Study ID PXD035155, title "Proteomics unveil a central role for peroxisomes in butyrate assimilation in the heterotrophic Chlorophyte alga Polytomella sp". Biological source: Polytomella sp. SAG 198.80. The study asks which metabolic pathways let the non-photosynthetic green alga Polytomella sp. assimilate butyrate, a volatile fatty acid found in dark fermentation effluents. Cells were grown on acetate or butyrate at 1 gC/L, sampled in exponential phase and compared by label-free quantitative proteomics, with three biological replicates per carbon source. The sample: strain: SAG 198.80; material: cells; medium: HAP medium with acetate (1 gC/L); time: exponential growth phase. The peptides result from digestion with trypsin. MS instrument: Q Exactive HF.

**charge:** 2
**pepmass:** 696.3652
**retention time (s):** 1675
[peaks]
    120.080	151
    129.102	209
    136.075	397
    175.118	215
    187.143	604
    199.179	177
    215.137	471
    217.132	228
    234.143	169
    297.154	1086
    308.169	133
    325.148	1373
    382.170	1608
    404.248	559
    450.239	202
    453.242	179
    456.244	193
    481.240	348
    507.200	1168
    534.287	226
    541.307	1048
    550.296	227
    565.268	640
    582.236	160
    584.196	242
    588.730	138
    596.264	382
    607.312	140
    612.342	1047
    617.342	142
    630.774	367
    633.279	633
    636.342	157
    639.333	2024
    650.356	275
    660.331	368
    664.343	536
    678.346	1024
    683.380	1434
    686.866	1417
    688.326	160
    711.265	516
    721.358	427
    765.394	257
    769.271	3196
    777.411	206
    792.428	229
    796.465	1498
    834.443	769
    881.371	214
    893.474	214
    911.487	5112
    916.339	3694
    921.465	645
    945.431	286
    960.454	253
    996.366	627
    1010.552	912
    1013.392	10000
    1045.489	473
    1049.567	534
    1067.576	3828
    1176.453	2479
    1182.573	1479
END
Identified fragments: 234.143 is y2 +SK, 404.248 is y4 +GI, 541.307 is y5 +H, 612.342 is y6 +A, 683.380 is y7 +A, 796.465 is y8 +L, 911.487 is y9 +D, 456.244 is y9^2, 1010.552 is y10 +V, 1067.576 is y11 +G, 534.287 is y11^2, 325.148 is b4, 382.170 is b5 +G, 481.240 is b6 +V, 596.264 is b7 +D, 1045.489 is b12, 129.102 is y1-H2O, 893.474 is y9-H2O, 1049.567 is y11-H2O, 297.154 is a4, 453.242 is a6, 308.169 is internal HGI
Likeliest peptide: GN[Ammonia-loss]GIGVDLAAHGISK (more likely than not)